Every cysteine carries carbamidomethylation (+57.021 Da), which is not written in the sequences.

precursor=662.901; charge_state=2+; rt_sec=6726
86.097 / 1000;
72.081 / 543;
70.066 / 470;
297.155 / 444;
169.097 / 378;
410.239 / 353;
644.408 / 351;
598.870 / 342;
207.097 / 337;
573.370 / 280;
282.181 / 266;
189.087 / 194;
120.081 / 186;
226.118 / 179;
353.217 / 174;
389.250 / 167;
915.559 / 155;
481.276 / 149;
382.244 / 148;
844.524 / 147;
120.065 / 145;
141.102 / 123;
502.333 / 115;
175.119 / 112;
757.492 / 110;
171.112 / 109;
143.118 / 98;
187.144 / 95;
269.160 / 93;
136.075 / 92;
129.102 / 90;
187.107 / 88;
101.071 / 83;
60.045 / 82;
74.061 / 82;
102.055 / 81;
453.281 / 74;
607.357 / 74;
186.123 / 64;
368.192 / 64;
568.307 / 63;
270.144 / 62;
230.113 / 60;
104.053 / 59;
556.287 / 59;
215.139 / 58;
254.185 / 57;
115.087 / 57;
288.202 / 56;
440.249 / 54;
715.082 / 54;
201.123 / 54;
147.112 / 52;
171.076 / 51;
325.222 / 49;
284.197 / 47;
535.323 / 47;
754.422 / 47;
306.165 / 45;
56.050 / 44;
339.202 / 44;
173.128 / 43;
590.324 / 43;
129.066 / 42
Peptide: GAPAIASLAALTLR
ID confidence: very strong, 99%
Alternatives: none found
Chemical formula: C59H105N17O17 | Theoretical neutral mass: 1323.7874 Da | Matched intensity: 68% | Bond coverage: 12 of 13 | Protein match: Methylthioribose-1-phosphate isomerase (MRI1, J9VTX2) | Organism: Cryptococcus neoformans | Neutral mass: 1323.787 Da | Residues the ladder does not order: G1-A2
Identified fragments: imm(S) at 60.045, imm(P) at 70.066, imm(T) at 74.061, imm(L/I) at 86.097, a2 at 101.071, b2 at 129.066, int(AP-CO) at 141.102, int(AP) at 169.097, int(SL-CO) at 173.128, y1 at 175.119, int(LT-CO) at 187.144, int(SL) at 201.123, int(LT) at 215.139, b3 at 226.118, a4 at 269.160, int(PAI) at 282.181, y2 at 288.202, b4 at 297.155, int(APAI) at 353.217, a5 at 382.244, y3 at 389.250, b5 at 410.239, int(PAIAS) at 440.249, a6 at 453.281, b6 at 481.276, y4 at 502.333, b7 at 568.307, y5 at 573.370, y12++ at 598.870, y6 at 644.408, y7 at 757.492, y8 at 844.524, y9 at 915.559

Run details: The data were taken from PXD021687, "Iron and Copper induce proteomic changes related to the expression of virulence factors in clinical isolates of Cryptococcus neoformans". The sample is from Cryptococcus neoformans VNI. The sample: strain: clinical isolate 2807 (VNI); material: cytoplasmic protein extract of yeast cells; medium: minimal medium. Enzyme used for proteolysis: trypsin. Instrument used: Q Exactive HF.